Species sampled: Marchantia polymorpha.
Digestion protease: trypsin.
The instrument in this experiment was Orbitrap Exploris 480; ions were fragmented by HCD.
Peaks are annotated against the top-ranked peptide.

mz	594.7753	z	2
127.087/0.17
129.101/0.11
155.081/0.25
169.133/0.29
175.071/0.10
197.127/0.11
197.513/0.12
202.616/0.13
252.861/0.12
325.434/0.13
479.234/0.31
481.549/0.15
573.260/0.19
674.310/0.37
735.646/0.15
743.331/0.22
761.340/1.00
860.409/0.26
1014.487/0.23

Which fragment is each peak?
mz,ion
573.26,y5
674.31,y6
761.34,y7
860.41,y8
479.23,y9^2
1014.49,y10
175.07,b2
129.10,y1-H2O
743.33,y7-H2O
127.09,int(GP-CO)
155.08,int(GP)
169.13,int(PV-CO)
197.13,int(PV)

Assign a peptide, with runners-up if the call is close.
SSGPVSTSDSHK
How sure: very high
Could also be: n/a

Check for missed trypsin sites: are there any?
None were missed.

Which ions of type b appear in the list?
b2.